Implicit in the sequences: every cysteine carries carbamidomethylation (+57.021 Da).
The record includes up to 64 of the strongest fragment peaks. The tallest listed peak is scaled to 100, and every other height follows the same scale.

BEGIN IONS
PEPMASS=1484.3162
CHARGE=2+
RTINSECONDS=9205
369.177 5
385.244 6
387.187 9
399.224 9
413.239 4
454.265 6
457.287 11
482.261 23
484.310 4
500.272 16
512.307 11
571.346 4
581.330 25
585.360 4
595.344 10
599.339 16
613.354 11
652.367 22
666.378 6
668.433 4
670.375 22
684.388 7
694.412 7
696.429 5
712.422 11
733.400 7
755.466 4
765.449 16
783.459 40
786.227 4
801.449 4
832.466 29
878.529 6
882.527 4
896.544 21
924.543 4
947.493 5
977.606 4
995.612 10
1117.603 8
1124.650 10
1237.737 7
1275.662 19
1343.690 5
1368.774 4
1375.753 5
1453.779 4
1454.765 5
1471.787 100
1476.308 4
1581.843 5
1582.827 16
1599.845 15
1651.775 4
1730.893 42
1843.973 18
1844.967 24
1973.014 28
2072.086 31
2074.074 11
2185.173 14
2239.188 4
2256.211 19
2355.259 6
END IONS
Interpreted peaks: 457.287 -> y4; 733.400 -> y6; 832.466 -> y7; 947.493 -> y8; 1117.603 -> y10; 1275.662 -> y12; 1471.787 -> y14; 1599.845 -> y15; 1730.893 -> y16; 1843.973 -> y17; 1973.014 -> y18; 2072.086 -> y19; 2185.173 -> y20; 2256.211 -> y21; 2355.259 -> y22; 385.244 -> b4; 500.272 -> b5; 613.354 -> b6; 712.422 -> b7; 783.459 -> b8; 896.544 -> b9; 995.612 -> b10; 1124.650 -> b11; 1237.737 -> b12; 1368.774 -> b13; 1453.779 -> y14-H2O; 1454.765 -> y14-NH3; 1581.843 -> y15-H2O; 1582.827 -> y15-NH3; 2239.188 -> y21-NH3; 1375.753 -> y26-NH3^2+; 482.261 -> b5-H2O; 595.344 -> b6-H2O; 694.412 -> b7-H2O; 765.449 -> b8-H2O; 878.529 -> b9-H2O; 977.606 -> b10-H2O; 585.360 -> a6; 755.466 -> a8; 387.187 -> internal SLAD; 399.224 -> internal ADLV; 413.239 -> internal LADL; 1844.967 -> y17 isotope
Proposed sequence: ISLADLVAIVEIMQPVGTGLDVFEGRPK
Conf.: confident
Mods: none
Theoretical neutral mass: 2966.6151 Da
Explained intensity: 78%
Cleavages seen: 17 of 27
Source protein: glutathione transferase (gstt1a, A0A671X715)
Residues: 203-230
Observed mass: 2966.618 Da

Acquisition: The sample was prepared from Sparus aurata. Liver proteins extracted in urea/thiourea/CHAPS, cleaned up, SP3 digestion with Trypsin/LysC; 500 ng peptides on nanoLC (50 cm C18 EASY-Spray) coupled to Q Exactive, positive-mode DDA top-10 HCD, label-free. Recorded for this sample: material: liver; trial: hypoxia; time: 48 h. Digested with trypsin. Which instrument? Q Exactive.